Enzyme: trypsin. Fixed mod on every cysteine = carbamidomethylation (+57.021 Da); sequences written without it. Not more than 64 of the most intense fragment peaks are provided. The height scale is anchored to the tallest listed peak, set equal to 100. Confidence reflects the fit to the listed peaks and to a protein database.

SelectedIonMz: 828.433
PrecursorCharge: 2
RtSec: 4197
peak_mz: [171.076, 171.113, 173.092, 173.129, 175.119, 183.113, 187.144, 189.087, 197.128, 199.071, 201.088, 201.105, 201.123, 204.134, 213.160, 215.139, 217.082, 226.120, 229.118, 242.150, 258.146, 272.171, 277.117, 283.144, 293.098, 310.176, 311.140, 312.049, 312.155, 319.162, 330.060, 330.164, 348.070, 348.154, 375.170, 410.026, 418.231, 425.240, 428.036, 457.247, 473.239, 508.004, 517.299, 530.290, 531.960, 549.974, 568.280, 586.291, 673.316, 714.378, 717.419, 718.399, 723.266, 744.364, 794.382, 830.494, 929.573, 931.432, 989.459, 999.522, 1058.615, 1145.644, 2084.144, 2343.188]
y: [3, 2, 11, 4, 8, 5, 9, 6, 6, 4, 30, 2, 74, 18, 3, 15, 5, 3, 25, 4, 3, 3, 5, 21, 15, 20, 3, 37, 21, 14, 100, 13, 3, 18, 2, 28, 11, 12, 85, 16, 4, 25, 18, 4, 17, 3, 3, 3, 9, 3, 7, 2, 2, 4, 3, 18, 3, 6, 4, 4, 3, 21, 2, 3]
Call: AEFYSEVLTVVVDGK
Conf.: 99%
Mods: none; Intensity explained: 20%; Backbone bonds with an ion: 11 of 14; Neutral mass: 1654.851 Da; Order taken from the database: A1-E2, T9-V10, G14-K15
Matched peaks:
m/z 173.092: a2
m/z 201.088: b2
m/z 204.134: y2
m/z 319.162: y3
m/z 348.154: b3
m/z 418.231: y4
m/z 517.299: y5
m/z 717.419: y7
m/z 830.494: y8
m/z 929.573: y9
m/z 1058.615: y10
m/z 1145.644: y11